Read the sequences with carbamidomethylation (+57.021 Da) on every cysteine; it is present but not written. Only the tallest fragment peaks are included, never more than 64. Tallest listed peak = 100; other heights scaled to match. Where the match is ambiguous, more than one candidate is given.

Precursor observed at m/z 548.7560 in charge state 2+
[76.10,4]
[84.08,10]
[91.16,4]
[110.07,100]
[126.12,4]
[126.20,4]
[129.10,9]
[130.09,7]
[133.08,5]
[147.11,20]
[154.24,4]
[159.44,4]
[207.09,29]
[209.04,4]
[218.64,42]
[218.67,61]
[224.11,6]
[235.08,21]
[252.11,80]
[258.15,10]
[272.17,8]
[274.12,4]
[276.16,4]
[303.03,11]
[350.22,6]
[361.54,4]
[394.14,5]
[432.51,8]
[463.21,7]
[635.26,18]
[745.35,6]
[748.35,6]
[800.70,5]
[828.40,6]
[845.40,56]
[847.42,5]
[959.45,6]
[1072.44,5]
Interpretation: HNPIGDNSDK
Confidence: 99%
Mods: none | Elemental formula: C44H69N15O18 | Share of listed intensity explained: 58% | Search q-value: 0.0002 | Source protein: Transferrin 2 (Tsf2, Q9VTZ5) | Species: Drosophila melanogaster | Measured neutral mass: 1095.497 Da | Order not shown by the fragments: P3-I4, G5-D6, S8-D9
Ion assignments:
110.07 → imm(H)
252.11 → b2
845.40 → y8
235.08 → b2-NH3
147.11 → y1
635.26 → y6
84.08 → imm(K-NH3)
129.10 → y1-H2O
463.21 → y4
130.09 → y1-NH3
959.45 → y9
224.11 → a2
748.35 → b7

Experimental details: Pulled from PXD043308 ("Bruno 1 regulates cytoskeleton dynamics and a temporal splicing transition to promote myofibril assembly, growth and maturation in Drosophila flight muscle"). This one is from Drosophila melanogaster. Conditions of this sample: material: flight muscle. Digestion enzyme: trypsin. Spectra were recorded on Q Exactive HF using HCD fragmentation.